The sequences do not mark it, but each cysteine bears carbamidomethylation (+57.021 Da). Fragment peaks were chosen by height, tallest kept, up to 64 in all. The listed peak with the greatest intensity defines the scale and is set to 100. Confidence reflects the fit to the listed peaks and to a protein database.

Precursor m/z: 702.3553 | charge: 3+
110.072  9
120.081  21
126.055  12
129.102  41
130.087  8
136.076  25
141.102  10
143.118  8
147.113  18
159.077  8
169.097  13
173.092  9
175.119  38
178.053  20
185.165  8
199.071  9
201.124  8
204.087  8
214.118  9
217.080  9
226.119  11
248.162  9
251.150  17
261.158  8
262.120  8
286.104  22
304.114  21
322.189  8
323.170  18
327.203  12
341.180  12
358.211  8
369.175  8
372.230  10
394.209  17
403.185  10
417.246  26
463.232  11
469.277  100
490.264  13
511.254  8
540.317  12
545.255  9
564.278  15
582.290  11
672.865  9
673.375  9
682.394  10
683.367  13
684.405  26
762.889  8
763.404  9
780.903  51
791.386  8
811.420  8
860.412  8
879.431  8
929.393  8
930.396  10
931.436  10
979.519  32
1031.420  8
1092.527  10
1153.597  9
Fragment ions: 129.102 is y(1)-H2O, 130.087 is y(1)-NH3, 147.113 is y(1), 214.118 is AAA internal, 286.104 is b(3)-H2O, 304.114 is b(3), 323.170 is PPQ internal, 369.175 is PAEA internal, 394.209 is APPQ internal, 403.185 is b(4), 469.277 is y(4), 490.264 is y(10)++, 511.254 is PAEAAA internal, 540.317 is y(5), 545.255 is b(6), 582.290 is PPQAST internal, 682.394 is y(7), 780.903 is y(16)++, 979.519 is y(10)
Top hit: SSEVAAPPQASTPAEAAAPPQK (90%)
Mods: none
Error: +0.2 ppm
Matched intensity: 44%
Cleavages seen: 8 of 21
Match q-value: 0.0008
Source protein: glycogenin glucosyltransferase (GEV33_004062, A0A8J6HH77)
Residues: 832-853
Organism: Tenebrio molitor
Precursor neutral mass: 2104.044 Da

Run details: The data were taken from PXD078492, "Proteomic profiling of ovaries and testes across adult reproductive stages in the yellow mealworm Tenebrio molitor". The specimen is from Tenebrio molitor. Sample details: material: ovary; time: 1 days post-eclosion. Digestion enzyme: trypsin. The spectra come from Q Exactive HF, and fragmentation was by HCD.